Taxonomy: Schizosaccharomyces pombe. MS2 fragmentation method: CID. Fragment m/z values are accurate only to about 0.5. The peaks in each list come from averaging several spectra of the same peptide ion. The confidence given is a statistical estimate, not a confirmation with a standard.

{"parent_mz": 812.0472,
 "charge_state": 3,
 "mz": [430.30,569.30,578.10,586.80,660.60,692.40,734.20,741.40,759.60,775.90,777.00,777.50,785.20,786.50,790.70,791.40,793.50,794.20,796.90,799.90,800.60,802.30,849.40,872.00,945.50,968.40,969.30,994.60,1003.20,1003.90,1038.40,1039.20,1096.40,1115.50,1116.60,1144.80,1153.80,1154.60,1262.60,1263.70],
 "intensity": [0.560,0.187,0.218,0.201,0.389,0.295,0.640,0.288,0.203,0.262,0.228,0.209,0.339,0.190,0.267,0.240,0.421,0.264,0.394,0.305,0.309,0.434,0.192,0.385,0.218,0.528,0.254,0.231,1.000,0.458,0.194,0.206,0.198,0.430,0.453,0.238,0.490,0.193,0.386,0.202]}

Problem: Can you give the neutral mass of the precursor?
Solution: Applying (m/z − 1.00728) × 3 yields 2433.120 Da.

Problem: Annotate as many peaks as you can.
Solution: 1003.20 -> b16++, 734.20 -> b12++ or b6+, 430.30 -> y4+, 968.40 -> y8+, 1153.80 -> y19++, 1115.50 -> y9+, 793.50 -> y13++, 660.60 -> b11++, 1262.60 -> y10+, 872.00 -> b14++, 692.40 -> y6+, 969.30 -> y8+ 13C, 1144.80 -> b19++ or y19-H2O++, 945.50 -> b15++, 1263.70 -> y10+ 13C, 586.80 -> b10++, 1096.40 -> y18++, 1038.40 -> y17++, 849.40 -> b7+

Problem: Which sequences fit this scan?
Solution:
1. KDDYLVDHSVFFYLM[Oxidation]DPEGK - 99%

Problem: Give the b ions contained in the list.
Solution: b7, b10, b11, b14, b15 and b16.